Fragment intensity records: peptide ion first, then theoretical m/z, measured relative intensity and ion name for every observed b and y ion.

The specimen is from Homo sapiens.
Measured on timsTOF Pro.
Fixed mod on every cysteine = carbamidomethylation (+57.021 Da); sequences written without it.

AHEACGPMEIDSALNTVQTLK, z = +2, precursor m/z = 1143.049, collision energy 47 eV
mz:409.183, intensity:77, ann:b4
mz:626.235, intensity:100, ann:b6
mz:803.462, intensity:66, ann:y7
mz:854.328, intensity:38, ann:b8
mz:983.371, intensity:79, ann:b9
mz:1074.615, intensity:85, ann:y10

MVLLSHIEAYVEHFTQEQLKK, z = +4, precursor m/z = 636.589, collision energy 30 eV
mz:231.116, intensity:61, ann:b2
mz:341.191, intensity:18, ann:b6^2
mz:388.292, intensity:62, ann:y3
mz:511.287, intensity:62, ann:y8^2
mz:516.350, intensity:93, ann:y4
mz:579.817, intensity:94, ann:y9^2
mz:810.923, intensity:90, ann:y13^2
mz:835.424, intensity:100, ann:b14^2
mz:874.499, intensity:55, ann:y7
mz:931.986, intensity:64, ann:y15^2
mz:1021.568, intensity:46, ann:y8
mz:1044.031, intensity:89, ann:y17^2
mz:1287.669, intensity:42, ann:y10

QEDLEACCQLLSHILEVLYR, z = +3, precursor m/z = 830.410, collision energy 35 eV
mz:486.219, intensity:61, ann:b4
mz:565.322, intensity:100, ann:y9^2
mz:621.864, intensity:65, ann:y10^2
mz:678.406, intensity:73, ann:y11^2
mz:679.377, intensity:71, ann:y5
mz:686.299, intensity:27, ann:b6
mz:792.461, intensity:52, ann:y6
mz:822.451, intensity:40, ann:y13^2
mz:905.545, intensity:30, ann:y7
mz:937.984, intensity:49, ann:y15^2
mz:1002.506, intensity:50, ann:y16^2
mz:1059.048, intensity:46, ann:y17^2
mz:1116.561, intensity:84, ann:y18^2
mz:1242.720, intensity:20, ann:y10

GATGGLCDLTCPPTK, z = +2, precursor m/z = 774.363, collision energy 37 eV
mz:230.114, intensity:44, ann:b3
mz:287.135, intensity:47, ann:b4
mz:344.156, intensity:45, ann:b5
mz:345.213, intensity:74, ann:y3
mz:442.266, intensity:80, ann:y4
mz:457.241, intensity:67, ann:b6
mz:602.297, intensity:49, ann:y5
mz:617.271, intensity:34, ann:b7
mz:703.344, intensity:71, ann:y6
mz:732.298, intensity:38, ann:b8
mz:816.428, intensity:52, ann:y7
mz:845.382, intensity:13, ann:b9
mz:931.455, intensity:60, ann:y8
mz:946.430, intensity:54, ann:b10
mz:1091.486, intensity:100, ann:y9
mz:1106.460, intensity:80, ann:b11
mz:1204.570, intensity:58, ann:y10
mz:1318.613, intensity:22, ann:y12

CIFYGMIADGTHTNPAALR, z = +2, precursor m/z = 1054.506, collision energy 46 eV
mz:421.190, intensity:67, ann:b3
mz:641.275, intensity:100, ann:b5
mz:742.421, intensity:42, ann:y7
mz:1037.549, intensity:66, ann:y10
mz:1223.613, intensity:34, ann:y12

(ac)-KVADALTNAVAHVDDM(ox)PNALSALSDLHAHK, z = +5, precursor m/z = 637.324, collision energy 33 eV
mz:492.268, intensity:62, ann:y4
mz:605.352, intensity:100, ann:y5
mz:720.379, intensity:81, ann:y6
mz:807.411, intensity:57, ann:y7
mz:920.495, intensity:96, ann:y8
mz:991.532, intensity:47, ann:y9
mz:1044.002, intensity:56, ann:y19^2
mz:1078.564, intensity:35, ann:y10
mz:1079.521, intensity:37, ann:y20^2

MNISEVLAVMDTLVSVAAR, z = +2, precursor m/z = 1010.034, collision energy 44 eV
mz:359.175, intensity:64, ann:b3
mz:503.294, intensity:83, ann:y5
mz:602.362, intensity:100, ann:y6
mz:674.318, intensity:52, ann:b6
mz:787.402, intensity:58, ann:b7
mz:931.521, intensity:85, ann:y9
mz:1062.561, intensity:38, ann:y10
mz:1232.667, intensity:25, ann:y12
mz:1573.862, intensity:44, ann:y15

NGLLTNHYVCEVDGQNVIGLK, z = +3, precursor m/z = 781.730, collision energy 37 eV
mz:285.156, intensity:82, ann:b3
mz:317.218, intensity:92, ann:y3
mz:398.240, intensity:84, ann:b4
mz:430.302, intensity:69, ann:y4
mz:457.230, intensity:93, ann:b8^2
mz:521.798, intensity:94, ann:y10^2
mz:529.371, intensity:88, ann:y5
mz:586.320, intensity:77, ann:y11^2
mz:586.779, intensity:19, ann:b10^2
mz:613.330, intensity:90, ann:b6
mz:643.414, intensity:63, ann:y6
mz:666.335, intensity:100, ann:y12^2
mz:700.835, intensity:65, ann:b12^2
mz:750.389, intensity:71, ann:b7
mz:758.348, intensity:72, ann:b13^2
mz:771.472, intensity:62, ann:y7
mz:797.401, intensity:92, ann:y14^2
mz:828.494, intensity:42, ann:y8
mz:850.888, intensity:51, ann:b15^2
mz:865.930, intensity:71, ann:y15^2
mz:913.453, intensity:10, ann:b8
mz:922.952, intensity:71, ann:y16^2
mz:943.521, intensity:53, ann:y9
mz:957.444, intensity:89, ann:b17^2
mz:973.475, intensity:66, ann:y17^2
mz:1012.521, intensity:26, ann:b9
mz:1030.017, intensity:69, ann:y18^2
mz:1042.589, intensity:38, ann:y10
mz:1171.632, intensity:74, ann:y11
mz:1301.594, intensity:8, ann:b11

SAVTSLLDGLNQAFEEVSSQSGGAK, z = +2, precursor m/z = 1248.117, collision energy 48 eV
mz:419.225, intensity:62, ann:y5
mz:559.309, intensity:89, ann:b6
mz:634.315, intensity:81, ann:y7
mz:672.393, intensity:50, ann:b7
mz:721.348, intensity:41, ann:y8
mz:787.420, intensity:100, ann:b8
mz:820.416, intensity:72, ann:y9
mz:949.458, intensity:56, ann:y10
mz:957.525, intensity:70, ann:b10
mz:1071.568, intensity:68, ann:b11
mz:1078.501, intensity:52, ann:y11
mz:1199.627, intensity:80, ann:b12
mz:1225.570, intensity:53, ann:y12
mz:1296.607, intensity:41, ann:y13
mz:1424.665, intensity:77, ann:y14

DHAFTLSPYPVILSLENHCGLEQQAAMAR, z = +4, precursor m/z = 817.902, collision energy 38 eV
mz:377.197, intensity:77, ann:y3
mz:435.211, intensity:49, ann:b8^2
mz:448.234, intensity:33, ann:y4
mz:471.199, intensity:59, ann:b4
mz:516.743, intensity:33, ann:b9^2
mz:519.271, intensity:41, ann:y5
mz:572.246, intensity:63, ann:b5
mz:614.803, intensity:94, ann:b11^2
mz:647.329, intensity:74, ann:y6
mz:671.346, intensity:47, ann:b12^2
mz:685.330, intensity:74, ann:b6
mz:686.316, intensity:73, ann:y12^2
mz:772.362, intensity:40, ann:b7
mz:775.388, intensity:19, ann:y7
mz:807.859, intensity:44, ann:y14^2
mz:892.467, intensity:13, ann:b16^2
mz:904.431, intensity:34, ann:y8
mz:907.917, intensity:60, ann:y16^2
mz:964.459, intensity:92, ann:y17^2
mz:1017.515, intensity:100, ann:y9
mz:1021.001, intensity:44, ann:y18^2
mz:1032.479, intensity:43, ann:b9
mz:1074.536, intensity:42, ann:y10
mz:1119.062, intensity:99, ann:y20^2
mz:1129.531, intensity:48, ann:b10
mz:1228.600, intensity:68, ann:b11
mz:1234.567, intensity:30, ann:y11
mz:1249.120, intensity:83, ann:y22^2

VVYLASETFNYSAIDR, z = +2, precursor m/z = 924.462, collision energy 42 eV
mz:362.207, intensity:100, ann:b3
mz:474.267, intensity:35, ann:y4
mz:475.292, intensity:35, ann:b4
mz:546.329, intensity:48, ann:b5
mz:561.299, intensity:41, ann:y5
mz:724.362, intensity:69, ann:y6
mz:762.403, intensity:29, ann:b7
mz:838.405, intensity:21, ann:y7
mz:863.451, intensity:38, ann:b8
mz:985.474, intensity:14, ann:y8
mz:1086.521, intensity:57, ann:y9
mz:1124.562, intensity:5, ann:b10
mz:1215.564, intensity:41, ann:y10
mz:1302.596, intensity:54, ann:y11
mz:1373.633, intensity:16, ann:y12
mz:1374.658, intensity:35, ann:b12

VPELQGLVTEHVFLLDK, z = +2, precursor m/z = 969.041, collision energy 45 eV
mz:326.171, intensity:92, ann:b3
mz:375.224, intensity:91, ann:y3
mz:439.255, intensity:65, ann:b4
mz:488.308, intensity:100, ann:y4
mz:567.314, intensity:82, ann:b5
mz:624.335, intensity:46, ann:b6
mz:635.376, intensity:59, ann:y5
mz:734.445, intensity:66, ann:y6
mz:737.419, intensity:35, ann:b7
mz:836.488, intensity:71, ann:b8
mz:871.504, intensity:86, ann:y7
mz:1066.578, intensity:50, ann:b10
mz:1101.594, intensity:87, ann:y9
mz:1200.662, intensity:50, ann:y10
mz:1203.637, intensity:75, ann:b11
mz:1370.768, intensity:50, ann:y12
mz:1449.774, intensity:66, ann:b13
mz:1498.826, intensity:40, ann:y13